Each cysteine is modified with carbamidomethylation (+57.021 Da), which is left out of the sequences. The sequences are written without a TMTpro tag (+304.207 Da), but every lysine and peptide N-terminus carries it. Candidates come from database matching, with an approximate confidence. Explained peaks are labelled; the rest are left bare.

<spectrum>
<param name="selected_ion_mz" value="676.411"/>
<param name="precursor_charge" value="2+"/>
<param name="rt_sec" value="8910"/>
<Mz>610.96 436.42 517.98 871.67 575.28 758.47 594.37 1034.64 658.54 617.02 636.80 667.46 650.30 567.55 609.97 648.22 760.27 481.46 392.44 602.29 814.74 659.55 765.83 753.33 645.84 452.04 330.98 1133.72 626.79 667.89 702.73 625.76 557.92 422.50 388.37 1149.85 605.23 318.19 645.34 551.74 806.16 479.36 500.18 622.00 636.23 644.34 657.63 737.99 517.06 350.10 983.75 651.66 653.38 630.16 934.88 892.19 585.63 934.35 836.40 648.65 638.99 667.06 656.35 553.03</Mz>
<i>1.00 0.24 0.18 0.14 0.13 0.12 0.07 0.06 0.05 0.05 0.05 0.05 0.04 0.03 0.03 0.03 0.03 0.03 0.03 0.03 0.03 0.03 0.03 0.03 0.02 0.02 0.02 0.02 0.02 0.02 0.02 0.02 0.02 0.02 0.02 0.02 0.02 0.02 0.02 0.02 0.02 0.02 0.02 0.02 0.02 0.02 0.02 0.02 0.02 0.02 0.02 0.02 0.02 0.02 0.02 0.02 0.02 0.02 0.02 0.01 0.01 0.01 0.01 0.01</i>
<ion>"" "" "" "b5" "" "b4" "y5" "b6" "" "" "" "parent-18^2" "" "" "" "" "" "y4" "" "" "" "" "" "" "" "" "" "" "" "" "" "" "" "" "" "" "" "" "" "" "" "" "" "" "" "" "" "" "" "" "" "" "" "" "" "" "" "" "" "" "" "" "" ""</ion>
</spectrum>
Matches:
#1 NLLILYDAI [0.80]
#2 other [0.20]

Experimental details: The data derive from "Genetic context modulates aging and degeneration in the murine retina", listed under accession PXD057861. The sample derives from Mus musculus. The sample: material: retina; mixed conditions: nine mouse strains at 4, 12 and 18 months, both sexes, plus pooled carrier channel. Proteins were subjected to digestion with trypsin. Instrument: Orbitrap Eclipse, CID. The fragment scans are low resolution (about ±0.5 m/z).